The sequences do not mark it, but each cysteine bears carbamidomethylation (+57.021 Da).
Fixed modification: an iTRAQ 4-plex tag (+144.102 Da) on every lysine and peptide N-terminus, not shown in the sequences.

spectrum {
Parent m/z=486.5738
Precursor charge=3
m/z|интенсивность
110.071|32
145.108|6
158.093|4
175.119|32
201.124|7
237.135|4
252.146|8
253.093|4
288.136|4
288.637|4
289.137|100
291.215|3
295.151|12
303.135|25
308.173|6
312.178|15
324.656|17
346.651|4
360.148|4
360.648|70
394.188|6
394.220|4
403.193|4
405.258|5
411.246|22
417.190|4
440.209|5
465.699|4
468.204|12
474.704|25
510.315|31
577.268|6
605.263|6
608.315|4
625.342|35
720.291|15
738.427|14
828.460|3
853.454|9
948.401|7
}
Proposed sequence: YCHDLDVVHR
Confidence: very strong, 99%
Elemental formula: C60[13C]3H96N19[15N]O18S; Calculated mass: 1456.7003 Da; Matched intensity: 71%; Bond coverage: 9 of 9; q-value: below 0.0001
Fragment annotation: 175.119 y_1, 312.178 y_2, 411.246 y_3, 510.315 y_4, 625.342 y_5, 738.427 y_6, 853.454 y_7, 308.173 b_1, 468.204 b_2, 605.263 b_3, 303.135 b_3^2+, 720.291 b_4, 360.648 b_4^2+, 417.190 b_5^2+, 948.401 b_6, 474.704 b_6^2+, 158.093 y_1-NH3, 295.151 y_2-NH3, 394.220 y_3-NH3, 608.315 y_5-NH3, 465.699 b_6-H2O^2+, 440.209 a_2, 577.268 a_3, 237.135 VH internal, 253.093 HD internal, 110.071 immonium H, 145.108 whole tag

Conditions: The origin of the sample is Mus musculus. Sample conditions: material: sperm; itraq mix: Cmtm4 knockout and wild type. Digest: trypsin. Source instrument: Q Exactive.